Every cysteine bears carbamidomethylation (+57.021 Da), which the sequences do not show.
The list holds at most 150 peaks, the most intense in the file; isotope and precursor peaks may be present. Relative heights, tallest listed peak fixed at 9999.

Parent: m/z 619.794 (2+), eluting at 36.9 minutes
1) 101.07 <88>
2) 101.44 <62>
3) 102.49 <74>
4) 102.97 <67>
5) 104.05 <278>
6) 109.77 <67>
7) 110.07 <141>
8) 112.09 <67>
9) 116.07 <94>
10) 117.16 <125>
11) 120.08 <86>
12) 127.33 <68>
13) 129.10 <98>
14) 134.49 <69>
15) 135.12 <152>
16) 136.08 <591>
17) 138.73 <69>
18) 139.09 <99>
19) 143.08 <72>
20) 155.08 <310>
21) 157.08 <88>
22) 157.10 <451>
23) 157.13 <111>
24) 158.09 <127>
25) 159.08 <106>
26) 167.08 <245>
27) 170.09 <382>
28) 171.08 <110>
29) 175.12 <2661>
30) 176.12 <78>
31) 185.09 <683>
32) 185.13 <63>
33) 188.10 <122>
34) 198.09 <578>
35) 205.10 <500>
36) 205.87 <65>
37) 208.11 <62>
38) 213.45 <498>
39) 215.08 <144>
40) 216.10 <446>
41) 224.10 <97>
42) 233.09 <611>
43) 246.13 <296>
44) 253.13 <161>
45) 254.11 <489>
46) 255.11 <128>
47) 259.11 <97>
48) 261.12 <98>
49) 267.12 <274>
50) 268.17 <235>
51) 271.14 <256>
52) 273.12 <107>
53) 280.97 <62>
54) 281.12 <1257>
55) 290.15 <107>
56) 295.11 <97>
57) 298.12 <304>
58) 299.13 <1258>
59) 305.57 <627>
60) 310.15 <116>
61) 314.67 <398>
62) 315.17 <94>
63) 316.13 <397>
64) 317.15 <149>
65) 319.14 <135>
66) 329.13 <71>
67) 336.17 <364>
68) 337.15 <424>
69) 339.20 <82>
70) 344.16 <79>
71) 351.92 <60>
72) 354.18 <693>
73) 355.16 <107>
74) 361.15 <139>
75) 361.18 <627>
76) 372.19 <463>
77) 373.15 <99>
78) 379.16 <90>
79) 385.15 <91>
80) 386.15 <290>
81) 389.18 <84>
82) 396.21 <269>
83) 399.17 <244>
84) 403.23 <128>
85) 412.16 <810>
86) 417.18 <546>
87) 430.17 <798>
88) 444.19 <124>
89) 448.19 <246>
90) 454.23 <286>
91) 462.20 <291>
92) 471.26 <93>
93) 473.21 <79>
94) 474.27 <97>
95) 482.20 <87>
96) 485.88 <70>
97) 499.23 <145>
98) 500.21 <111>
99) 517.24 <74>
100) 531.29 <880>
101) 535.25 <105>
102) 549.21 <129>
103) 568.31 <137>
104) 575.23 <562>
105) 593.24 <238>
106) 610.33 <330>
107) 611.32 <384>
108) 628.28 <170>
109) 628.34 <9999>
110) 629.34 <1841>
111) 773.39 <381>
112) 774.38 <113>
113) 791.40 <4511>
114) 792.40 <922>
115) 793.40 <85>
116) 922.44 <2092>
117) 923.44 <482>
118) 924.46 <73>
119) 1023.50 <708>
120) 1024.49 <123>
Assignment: GGTTMYPGIADR (50%); alternatively GGTTMYPGLADR (50%)
Leucine and isoleucine cannot be told apart here.
Peak labels for the first candidate: 628.34 = y6+ | 791.40 = y7+ | 175.12 = y1+ | 922.44 = y8+ | 629.34 = y6+ 13C | 299.13 = b4-H2O+ | 792.40 = y7+ 13C | 531.29 = y5+ | 430.17 = b5-H2O+ | 1023.50 = y9+ | 361.18 = y3+ | 233.09 = internal TM | 136.08 = immonium Y | 198.09 = b3-H2O+ | 205.10 = internal TM-CO | 923.44 = y8+ 13C | 216.10 = b3+ | 314.67 = y6++ | 611.32 = y6-NH3+ | 773.39 = y7-H2O+ | 610.33 = y6-H2O+ | 155.08 = internal PG | 454.23 = internal PGIAD | 104.05 = immonium M | 267.12 = internal MY-CO | 396.21 = y7++ | 448.19 = b5+ | 593.24 = b6-H2O+ | 268.17 = internal PGI | 317.15 = b4+ | 215.08 = internal TM-H2O | 158.09 = y1-NH3+ | 1024.49 = y9+ 13C | 188.10 = a3+ | 774.38 = y7-NH3+ | 157.13 = internal IA-CO | 273.12 = y2-NH3+ | 290.15 = y2+ | 159.08 = internal GT | 261.12 = internal YP | 295.11 = internal MY | 474.27 = y4+ | 315.17 = y6++ 13C | 793.40 = y7+ 13C2 | 339.20 = internal PGIA | 344.16 = y3-NH3+ | 176.12 = y1+ 13C | 112.09 = immonium R-NH3 | 185.13 = internal IA

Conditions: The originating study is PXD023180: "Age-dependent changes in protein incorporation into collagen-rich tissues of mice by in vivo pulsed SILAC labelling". Organism: Mus musculus. Experimental condition: treatment: pulsed SILAC heavy lysine diet. Digested with trypsin. The spectra were recorded with HCD fragmentation.